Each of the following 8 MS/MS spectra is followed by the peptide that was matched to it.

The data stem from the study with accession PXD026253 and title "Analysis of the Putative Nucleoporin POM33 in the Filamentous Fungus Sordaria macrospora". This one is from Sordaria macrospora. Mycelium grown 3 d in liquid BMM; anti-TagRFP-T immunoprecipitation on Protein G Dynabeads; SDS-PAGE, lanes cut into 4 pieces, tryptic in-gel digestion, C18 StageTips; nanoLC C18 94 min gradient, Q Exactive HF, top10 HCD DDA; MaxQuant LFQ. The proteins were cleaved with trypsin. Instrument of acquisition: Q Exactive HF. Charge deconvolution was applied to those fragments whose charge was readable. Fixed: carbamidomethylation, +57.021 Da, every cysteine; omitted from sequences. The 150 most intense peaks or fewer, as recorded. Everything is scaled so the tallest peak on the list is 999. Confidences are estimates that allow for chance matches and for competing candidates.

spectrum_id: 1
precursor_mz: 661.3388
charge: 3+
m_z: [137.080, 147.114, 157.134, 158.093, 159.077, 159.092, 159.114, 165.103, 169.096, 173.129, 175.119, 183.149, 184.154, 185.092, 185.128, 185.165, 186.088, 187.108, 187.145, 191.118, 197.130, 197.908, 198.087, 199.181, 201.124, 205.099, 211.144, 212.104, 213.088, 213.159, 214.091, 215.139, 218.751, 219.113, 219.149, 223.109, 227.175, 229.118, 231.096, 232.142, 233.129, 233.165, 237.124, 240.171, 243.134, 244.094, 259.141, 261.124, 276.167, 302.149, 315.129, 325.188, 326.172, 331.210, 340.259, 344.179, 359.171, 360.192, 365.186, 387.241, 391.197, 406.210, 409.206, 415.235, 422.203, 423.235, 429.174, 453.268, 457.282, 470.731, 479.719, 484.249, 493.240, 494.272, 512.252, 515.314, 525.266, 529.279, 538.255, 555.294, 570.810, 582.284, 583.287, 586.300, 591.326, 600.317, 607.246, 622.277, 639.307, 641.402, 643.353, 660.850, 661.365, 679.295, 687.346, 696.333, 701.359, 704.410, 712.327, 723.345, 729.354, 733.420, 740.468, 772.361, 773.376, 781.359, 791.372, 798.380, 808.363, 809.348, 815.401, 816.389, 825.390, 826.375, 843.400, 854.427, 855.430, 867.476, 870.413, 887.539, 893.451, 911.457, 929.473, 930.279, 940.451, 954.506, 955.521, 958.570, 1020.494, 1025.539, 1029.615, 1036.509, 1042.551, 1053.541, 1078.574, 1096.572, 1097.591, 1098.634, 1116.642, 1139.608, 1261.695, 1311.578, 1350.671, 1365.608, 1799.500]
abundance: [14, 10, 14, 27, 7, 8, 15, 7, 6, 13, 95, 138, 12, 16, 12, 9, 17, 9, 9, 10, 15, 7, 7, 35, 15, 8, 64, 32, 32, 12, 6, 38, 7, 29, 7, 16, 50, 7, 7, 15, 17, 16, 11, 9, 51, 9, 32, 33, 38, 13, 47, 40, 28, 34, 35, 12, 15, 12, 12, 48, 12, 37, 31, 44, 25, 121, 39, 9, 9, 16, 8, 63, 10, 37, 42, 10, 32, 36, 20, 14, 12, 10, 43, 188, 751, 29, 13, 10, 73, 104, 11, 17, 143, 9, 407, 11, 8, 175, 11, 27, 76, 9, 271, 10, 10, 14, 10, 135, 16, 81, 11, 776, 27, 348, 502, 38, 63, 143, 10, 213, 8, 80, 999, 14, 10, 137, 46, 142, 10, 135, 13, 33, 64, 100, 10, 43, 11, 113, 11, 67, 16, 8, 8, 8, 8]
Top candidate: FGPINAENPLIETYFTR
Conf.: 99%
Theoretical neutral mass: 1980.9945 Da | Mass error: +0.0 ppm | Intensity explained: 60% | Neutral mass: 1980.995 Da | Order taken from the database: F1-G2
Annotation: y1-NH3+ at 158.09; y1+ at 175.12; internal PI-CO at 183.15; internal PI-CO 13C at 184.15; internal NA at 186.09; internal LI-CO at 199.18; b2+ at 205.10; internal PI at 211.14; internal NP at 212.10; internal ET-H2O at 213.09; internal ET-H2O 13C at 214.09; internal IE-CO at 215.14; internal LI at 227.18; internal ET at 231.10; internal IE at 243.13; internal EN at 244.09; y2-NH3+ at 259.14; y2+ at 276.17; b3+ at 302.15; internal NAE at 315.13; internal PIN at 325.19; y5++ at 344.18; a4+ at 387.24; y3-NH3+ at 406.21; b4+ at 415.24; y3+ at 423.24; internal NAEN at 429.17; internal PLIE at 453.27; b5-NH3+ at 512.25; internal PINAE at 525.27; b5+ at 529.28; b6-NH3+ at 583.29; y4+ at 586.30; b6+ at 600.32; internal PINAEN at 639.31; y5+ at 687.35; a7+ at 701.36; b7-NH3+ at 712.33; b7+ at 729.35; y6-H2O+ at 798.38; a8+ at 815.40; y6+ at 816.39; b8-H2O+ at 825.39; b8-NH3+ at 826.38; b8+ at 843.40; y7-H2O+ at 911.46; y7+ at 929.47; b9+ at 940.45; y8-NH3+ at 1025.54; b10-NH3+ at 1036.51; y8+ at 1042.55; b10+ at 1053.54; y9+ at 1139.61

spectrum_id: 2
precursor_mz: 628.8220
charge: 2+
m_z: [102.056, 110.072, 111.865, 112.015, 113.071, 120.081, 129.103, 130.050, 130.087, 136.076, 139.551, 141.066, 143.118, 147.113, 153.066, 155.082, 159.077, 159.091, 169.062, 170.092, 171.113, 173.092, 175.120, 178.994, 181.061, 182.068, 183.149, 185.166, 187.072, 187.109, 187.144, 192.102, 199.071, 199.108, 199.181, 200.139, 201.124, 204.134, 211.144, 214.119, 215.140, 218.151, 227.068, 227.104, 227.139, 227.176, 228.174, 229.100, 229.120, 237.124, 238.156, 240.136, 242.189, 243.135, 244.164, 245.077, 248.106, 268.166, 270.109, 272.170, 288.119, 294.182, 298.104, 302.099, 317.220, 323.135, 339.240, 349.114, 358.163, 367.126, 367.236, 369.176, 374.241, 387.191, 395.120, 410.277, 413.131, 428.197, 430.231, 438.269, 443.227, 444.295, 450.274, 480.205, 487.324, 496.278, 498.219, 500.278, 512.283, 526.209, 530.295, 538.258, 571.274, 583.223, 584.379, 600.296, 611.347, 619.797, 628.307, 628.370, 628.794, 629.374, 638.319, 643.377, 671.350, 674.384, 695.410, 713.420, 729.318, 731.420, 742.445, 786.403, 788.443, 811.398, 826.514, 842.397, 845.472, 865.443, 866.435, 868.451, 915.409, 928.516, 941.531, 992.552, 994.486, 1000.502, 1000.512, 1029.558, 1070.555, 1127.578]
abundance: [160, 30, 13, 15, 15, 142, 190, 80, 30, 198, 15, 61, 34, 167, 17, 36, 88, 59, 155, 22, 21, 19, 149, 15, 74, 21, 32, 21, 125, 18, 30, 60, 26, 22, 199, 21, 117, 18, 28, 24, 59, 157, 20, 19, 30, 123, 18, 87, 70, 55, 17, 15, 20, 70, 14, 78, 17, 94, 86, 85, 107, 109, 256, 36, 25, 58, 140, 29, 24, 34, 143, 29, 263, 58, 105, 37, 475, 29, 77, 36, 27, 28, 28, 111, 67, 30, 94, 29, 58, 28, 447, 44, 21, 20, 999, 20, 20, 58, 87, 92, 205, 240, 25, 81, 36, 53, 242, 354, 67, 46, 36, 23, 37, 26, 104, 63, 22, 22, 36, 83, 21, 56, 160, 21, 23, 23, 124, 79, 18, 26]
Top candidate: EGEDLEPLGVAK
Conf.: 99%
Theoretical neutral mass: 1255.6296 Da | Mass error: -0.1 ppm | Intensity explained: 47% | Neutral mass: 1255.629 Da | Order taken from the database: E1-G2, D4-L5
Annotation: a1+ at 102.06; y1-H2O+ at 129.10; y1-NH3+ at 130.09; internal LG-CO at 143.12; y1+ at 147.11; a2+ at 159.08; b2-H2O+ at 169.06; internal LG at 171.11; internal PL-CO at 183.15; b2+ at 187.07; internal EP-CO at 199.11; y2-H2O+ at 200.14; y2-NH3+ at 201.12; internal PL at 211.14; internal LE-CO at 215.14; y2+ at 218.15; internal ED-H2O at 227.07; internal EP at 227.10; internal DL at 229.12; internal LE at 243.14; internal ED at 245.08; internal PLG at 268.17; a3+ at 288.12; b3-H2O+ at 298.10; internal GED at 302.10; y3+ at 317.22; internal EDL at 358.16; internal PLGV at 367.24; y4+ at 374.24; b4-H2O+ at 413.13; internal PLGVA at 438.27; y5+ at 487.32; y6+ at 584.38; y7-H2O+ at 695.41; y7+ at 713.42; y9+ at 941.53

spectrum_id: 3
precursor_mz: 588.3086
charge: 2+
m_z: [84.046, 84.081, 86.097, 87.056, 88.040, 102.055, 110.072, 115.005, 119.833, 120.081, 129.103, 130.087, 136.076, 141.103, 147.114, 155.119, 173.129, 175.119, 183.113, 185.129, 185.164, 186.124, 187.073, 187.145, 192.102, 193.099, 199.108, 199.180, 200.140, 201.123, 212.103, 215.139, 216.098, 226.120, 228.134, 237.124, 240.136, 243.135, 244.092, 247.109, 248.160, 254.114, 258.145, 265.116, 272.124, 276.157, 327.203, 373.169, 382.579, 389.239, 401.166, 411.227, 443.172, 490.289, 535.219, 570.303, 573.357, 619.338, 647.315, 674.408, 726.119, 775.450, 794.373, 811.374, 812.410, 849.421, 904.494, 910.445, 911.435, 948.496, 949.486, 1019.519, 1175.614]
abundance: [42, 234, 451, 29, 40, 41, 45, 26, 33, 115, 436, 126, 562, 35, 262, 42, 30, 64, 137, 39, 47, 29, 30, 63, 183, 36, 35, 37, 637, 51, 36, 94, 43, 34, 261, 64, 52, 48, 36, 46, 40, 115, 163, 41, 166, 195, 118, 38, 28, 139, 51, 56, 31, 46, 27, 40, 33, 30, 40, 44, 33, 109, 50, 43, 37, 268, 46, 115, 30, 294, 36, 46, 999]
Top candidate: NLVTEETLEK
Conf.: 99%
Theoretical neutral mass: 1174.6081 Da | Mass error: -4.7 ppm | Intensity explained: 59% | Neutral mass: 1174.603 Da | Order taken from the database: N1-L2, T4-E5
Annotation: E-H2O immonium at 84.05; K-NH3 immonium at 84.08; L/I immonium at 86.10; a1+ at 87.06; E immonium at 102.06; y1-H2O+ at 129.10; y1-NH3+ at 130.09; y1+ at 147.11; a2+ at 200.14; b2+ at 228.13; y2-H2O+ at 258.15; y2+ at 276.16; b3+ at 327.20; y3+ at 389.24; b4-NH3+ at 411.23; y4+ at 490.29; y5+ at 619.34; y7+ at 849.42; y8+ at 948.50; prec+ at 1175.61

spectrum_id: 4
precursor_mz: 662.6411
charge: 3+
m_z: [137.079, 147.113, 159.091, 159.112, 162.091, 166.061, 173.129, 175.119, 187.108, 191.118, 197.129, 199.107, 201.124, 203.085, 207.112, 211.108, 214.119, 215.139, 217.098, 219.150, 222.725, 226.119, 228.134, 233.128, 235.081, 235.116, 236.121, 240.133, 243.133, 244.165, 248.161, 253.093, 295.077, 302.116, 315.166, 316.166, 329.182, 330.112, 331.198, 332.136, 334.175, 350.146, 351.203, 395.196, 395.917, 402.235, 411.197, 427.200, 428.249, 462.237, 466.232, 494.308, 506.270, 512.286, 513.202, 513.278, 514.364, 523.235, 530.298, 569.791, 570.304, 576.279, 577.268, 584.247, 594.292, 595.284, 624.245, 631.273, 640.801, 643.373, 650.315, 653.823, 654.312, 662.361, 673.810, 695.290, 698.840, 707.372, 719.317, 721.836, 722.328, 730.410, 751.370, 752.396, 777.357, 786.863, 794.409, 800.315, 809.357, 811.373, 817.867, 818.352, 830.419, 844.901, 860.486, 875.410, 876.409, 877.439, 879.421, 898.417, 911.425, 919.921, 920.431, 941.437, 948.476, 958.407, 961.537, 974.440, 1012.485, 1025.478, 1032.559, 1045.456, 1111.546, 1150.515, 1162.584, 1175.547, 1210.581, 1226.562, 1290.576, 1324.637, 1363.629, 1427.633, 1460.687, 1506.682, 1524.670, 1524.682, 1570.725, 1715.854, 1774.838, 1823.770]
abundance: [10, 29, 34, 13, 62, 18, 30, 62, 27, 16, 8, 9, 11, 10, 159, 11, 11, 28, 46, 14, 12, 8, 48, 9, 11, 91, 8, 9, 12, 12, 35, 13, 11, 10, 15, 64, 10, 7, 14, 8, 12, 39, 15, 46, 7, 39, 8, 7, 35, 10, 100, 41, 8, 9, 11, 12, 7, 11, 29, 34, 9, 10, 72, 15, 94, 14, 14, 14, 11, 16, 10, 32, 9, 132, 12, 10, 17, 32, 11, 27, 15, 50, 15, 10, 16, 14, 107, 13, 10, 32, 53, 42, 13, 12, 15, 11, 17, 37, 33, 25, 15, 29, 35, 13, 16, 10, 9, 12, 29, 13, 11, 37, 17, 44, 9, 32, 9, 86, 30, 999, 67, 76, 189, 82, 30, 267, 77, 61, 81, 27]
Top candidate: FSVQPHDYAM[+15.9949]SLQAM[+15.9949]TK
Conf.: 99%
Theoretical neutral mass: 1984.9023 Da | Mass error: -0.4 ppm | Intensity explained: 43% | Neutral mass: 1984.901 Da | Order taken from the database: none
Annotation: y1+ at 147.11; a2+ at 207.11; b2-H2O+ at 217.10; y2+ at 248.16; internal SVQ at 315.17; b3-H2O+ at 316.17; internal SLQ at 329.18; y3-CH4SO+ at 331.20; b3+ at 334.18; internal PHD at 350.15; y3+ at 395.20; y4-CH4SO+ at 402.24; b4+ at 462.24; y4+ at 466.23; b9++ at 523.24; y5-CH4SO+ at 530.30; y5-H2O+ at 576.28; y5-NH3+ at 577.27; internal PHDYA at 584.25; y5+ at 594.29; b11-H2O++ at 631.27; y6+ at 707.37; y7-CH4SO+ at 730.41; y7+ at 794.41; b7+ at 811.37; y14-H2O++ at 817.87; y14-NH3++ at 818.35; y15++ at 876.41; y8-CH4SO+ at 877.44; y16-NH3++ at 911.43; y16++ at 919.92; y8+ at 941.44; b8+ at 974.44; y9+ at 1012.49; y10-CH4SO+ at 1111.55; y10+ at 1175.55; y11+ at 1290.58; y12-CH4SO+ at 1363.63; y12+ at 1427.63; y13-CH4SO+ at 1460.69; y13-H2O+ at 1506.68; y13+ at 1524.68; y16-CH4SO+ at 1774.84

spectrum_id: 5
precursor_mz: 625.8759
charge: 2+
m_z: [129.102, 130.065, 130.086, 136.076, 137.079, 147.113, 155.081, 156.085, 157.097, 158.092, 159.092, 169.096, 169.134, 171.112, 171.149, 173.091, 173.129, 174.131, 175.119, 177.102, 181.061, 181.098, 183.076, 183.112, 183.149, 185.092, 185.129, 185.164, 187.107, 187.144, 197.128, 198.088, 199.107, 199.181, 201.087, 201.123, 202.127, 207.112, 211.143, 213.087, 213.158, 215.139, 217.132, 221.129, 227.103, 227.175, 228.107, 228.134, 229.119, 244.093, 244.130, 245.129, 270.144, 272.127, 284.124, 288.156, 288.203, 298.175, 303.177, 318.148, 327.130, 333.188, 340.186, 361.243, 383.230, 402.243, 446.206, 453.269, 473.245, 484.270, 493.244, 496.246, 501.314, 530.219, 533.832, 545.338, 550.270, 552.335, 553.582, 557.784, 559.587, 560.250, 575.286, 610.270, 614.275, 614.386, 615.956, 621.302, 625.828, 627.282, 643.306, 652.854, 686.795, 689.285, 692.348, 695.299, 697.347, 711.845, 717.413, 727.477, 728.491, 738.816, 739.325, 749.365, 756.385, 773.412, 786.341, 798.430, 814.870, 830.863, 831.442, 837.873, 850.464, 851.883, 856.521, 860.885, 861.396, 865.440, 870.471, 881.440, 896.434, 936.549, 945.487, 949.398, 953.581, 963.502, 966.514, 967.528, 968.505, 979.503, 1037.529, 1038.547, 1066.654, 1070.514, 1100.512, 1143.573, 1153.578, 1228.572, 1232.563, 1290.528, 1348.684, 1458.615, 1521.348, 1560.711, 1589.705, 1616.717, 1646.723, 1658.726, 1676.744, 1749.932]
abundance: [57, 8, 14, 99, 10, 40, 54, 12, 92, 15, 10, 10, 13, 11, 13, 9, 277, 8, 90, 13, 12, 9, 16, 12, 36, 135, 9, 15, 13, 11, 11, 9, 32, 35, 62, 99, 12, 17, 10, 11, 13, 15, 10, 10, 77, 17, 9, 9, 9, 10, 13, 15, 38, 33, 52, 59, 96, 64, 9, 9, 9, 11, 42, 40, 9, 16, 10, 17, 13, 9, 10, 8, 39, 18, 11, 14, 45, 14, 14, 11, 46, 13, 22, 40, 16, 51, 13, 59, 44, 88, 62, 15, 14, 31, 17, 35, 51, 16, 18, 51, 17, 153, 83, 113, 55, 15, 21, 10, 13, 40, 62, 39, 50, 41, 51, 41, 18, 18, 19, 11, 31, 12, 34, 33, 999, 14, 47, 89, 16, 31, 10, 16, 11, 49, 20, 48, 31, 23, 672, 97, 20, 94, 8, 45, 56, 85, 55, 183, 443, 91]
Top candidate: SPIPELIVVQR
Conf.: 99%
Theoretical neutral mass: 1249.7394 Da | Mass error: -1.7 ppm | Intensity explained: 24% | Neutral mass: 1249.737 Da | Order taken from the database: S1-P2
Annotation: a2+ at 157.10; y1-NH3+ at 158.09; y1+ at 175.12; b2+ at 185.09; b3+ at 298.18; y2+ at 303.18; internal IPE at 340.19; y3+ at 402.24; internal IPEL at 453.27; y4+ at 501.31; y9++ at 533.83; internal PELIV at 552.34; y5+ at 614.39; y6+ at 727.48; y7+ at 856.52; y8-NH3+ at 936.55; y8+ at 953.58; y9+ at 1066.65

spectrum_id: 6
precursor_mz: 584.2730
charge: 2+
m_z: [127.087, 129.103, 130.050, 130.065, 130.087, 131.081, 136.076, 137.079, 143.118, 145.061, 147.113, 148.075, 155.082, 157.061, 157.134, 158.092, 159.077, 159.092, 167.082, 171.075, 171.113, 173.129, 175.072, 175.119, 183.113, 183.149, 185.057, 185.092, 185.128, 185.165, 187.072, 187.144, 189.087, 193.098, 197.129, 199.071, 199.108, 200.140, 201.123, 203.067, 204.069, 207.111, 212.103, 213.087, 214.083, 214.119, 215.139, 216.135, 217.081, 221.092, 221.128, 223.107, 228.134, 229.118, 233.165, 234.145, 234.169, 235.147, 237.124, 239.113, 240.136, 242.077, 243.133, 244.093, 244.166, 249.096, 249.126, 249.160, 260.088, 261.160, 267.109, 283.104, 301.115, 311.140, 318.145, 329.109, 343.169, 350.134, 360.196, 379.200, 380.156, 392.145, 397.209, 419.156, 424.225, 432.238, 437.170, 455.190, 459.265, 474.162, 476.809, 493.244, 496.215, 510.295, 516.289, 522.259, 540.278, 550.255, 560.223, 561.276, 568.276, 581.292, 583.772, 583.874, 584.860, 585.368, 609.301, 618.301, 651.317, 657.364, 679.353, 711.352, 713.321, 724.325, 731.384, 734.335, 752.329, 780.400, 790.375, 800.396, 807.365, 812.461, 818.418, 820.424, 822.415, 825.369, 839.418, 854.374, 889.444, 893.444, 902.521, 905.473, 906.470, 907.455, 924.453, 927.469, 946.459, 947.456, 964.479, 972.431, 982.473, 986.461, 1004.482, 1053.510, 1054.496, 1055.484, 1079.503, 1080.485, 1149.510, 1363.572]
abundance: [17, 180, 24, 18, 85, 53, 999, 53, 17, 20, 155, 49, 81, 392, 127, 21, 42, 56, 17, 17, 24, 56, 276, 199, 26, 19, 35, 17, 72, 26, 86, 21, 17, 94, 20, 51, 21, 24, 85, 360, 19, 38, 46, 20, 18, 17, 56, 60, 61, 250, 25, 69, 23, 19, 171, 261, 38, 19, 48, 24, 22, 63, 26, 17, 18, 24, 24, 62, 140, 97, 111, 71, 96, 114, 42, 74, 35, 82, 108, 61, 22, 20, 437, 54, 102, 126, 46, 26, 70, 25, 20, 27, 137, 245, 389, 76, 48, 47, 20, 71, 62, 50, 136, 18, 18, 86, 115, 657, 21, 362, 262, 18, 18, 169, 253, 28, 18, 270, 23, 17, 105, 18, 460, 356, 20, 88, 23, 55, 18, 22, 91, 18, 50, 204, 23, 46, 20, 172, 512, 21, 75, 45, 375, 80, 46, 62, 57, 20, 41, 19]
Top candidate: YGESLGEAWR
Conf.: 99%
Theoretical neutral mass: 1166.5356 Da | Mass error: -3.6 ppm | Intensity explained: 30% | Neutral mass: 1166.531 Da | Order taken from the database: none
Annotation: Y immonium at 136.08; Y immonium 13C at 137.08; y1-NH3+ at 158.09; W immonium at 159.09; y1+ at 175.12; a2+ at 193.10; b2+ at 221.09; b3+ at 350.13; b4-H2O+ at 419.16; y3+ at 432.24; b4+ at 437.17; a5+ at 522.26; b5+ at 550.26; y4+ at 561.28; y5+ at 618.30; y6+ at 731.38; y7-H2O+ at 800.40; b8+ at 807.37; y7+ at 818.42; y8+ at 947.46; y9-H2O+ at 986.46; y9+ at 1004.48

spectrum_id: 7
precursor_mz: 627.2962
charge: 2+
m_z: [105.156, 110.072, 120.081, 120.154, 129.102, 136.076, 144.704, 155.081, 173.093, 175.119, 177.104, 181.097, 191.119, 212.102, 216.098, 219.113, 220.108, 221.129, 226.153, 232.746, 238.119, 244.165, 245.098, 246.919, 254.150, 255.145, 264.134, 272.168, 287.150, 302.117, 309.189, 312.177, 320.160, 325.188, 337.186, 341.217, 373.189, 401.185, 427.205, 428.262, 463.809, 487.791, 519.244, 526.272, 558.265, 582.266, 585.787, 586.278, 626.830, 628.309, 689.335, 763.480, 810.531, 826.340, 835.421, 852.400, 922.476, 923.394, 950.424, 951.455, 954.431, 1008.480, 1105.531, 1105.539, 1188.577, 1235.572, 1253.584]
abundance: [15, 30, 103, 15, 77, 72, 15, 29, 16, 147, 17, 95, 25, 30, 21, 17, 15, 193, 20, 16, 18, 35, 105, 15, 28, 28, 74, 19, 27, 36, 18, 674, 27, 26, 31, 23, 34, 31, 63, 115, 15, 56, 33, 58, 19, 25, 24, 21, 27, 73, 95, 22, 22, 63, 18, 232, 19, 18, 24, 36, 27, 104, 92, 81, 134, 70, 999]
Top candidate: FRYDEDGVPR
Conf.: 90%
Theoretical neutral mass: 1252.5836 Da | Mass error: -4.6 ppm | Intensity explained: 34% | Neutral mass: 1252.578 Da | Order taken from the database: F1-R2, Y3-D4, E5-D6, G7-V8
Annotation: F immonium at 120.08; Y immonium at 136.08; y1+ at 175.12; y2-NH3+ at 255.15; y2+ at 272.17; b2-NH3+ at 287.15; y4+ at 428.26; b4+ at 582.27; b6+ at 826.34; y8+ at 950.42; prec+ at 1253.58

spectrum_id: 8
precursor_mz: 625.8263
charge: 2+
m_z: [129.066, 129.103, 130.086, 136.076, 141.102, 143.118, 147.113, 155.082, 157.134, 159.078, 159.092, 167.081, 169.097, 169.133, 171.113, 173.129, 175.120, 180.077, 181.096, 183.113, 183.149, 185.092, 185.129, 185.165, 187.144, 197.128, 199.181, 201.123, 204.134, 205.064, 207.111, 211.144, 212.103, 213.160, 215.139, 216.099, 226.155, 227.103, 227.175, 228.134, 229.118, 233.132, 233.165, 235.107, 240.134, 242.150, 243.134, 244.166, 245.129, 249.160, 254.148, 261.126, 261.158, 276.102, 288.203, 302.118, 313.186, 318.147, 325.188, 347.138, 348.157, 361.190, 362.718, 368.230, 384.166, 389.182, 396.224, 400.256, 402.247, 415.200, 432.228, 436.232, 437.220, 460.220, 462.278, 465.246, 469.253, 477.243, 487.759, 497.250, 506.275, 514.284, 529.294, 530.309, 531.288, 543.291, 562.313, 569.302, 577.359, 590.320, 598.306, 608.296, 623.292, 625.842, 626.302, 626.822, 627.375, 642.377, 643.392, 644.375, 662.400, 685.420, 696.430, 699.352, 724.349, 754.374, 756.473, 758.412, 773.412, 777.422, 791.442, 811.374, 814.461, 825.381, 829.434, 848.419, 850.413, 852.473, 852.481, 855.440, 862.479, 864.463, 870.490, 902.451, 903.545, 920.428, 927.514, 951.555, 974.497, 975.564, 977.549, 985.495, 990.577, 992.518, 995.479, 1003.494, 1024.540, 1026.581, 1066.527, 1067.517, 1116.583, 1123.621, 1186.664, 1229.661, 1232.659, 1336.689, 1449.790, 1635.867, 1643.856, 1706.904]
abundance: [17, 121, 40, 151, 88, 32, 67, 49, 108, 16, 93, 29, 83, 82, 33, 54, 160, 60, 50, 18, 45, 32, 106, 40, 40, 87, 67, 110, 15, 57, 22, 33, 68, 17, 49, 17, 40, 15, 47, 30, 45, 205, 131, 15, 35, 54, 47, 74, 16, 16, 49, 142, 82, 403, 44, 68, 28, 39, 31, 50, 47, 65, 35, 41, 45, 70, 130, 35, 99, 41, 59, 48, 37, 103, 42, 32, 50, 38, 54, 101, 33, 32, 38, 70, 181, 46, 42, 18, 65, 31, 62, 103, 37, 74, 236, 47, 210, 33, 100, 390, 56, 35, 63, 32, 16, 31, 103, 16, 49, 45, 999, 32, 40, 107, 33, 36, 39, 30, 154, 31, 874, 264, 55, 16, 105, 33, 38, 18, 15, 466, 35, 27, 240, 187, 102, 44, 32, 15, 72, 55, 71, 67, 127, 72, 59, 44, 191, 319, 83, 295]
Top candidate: AGM[+15.9949]LAFLENLR
Conf.: 90%
Theoretical neutral mass: 1249.6489 Da | Mass error: -8.7 ppm | Intensity explained: 33% | Neutral mass: 1249.638 Da | Order taken from the database: none
Annotation: b2+ at 129.07; y1+ at 175.12; b3-CH4SO+ at 212.10; b3+ at 276.10; y2+ at 288.20; internal GM[+15.9949]L at 318.15; b4-CH4SO+ at 325.19; a4+ at 361.19; b4+ at 389.18; y6++ at 396.22; y3+ at 402.25; a5+ at 432.23; b5+ at 460.22; y4+ at 531.29; b6-CH4SO+ at 543.29; y10++ at 590.32; y5+ at 644.38; y6+ at 791.44; y7+ at 862.48; y8+ at 975.56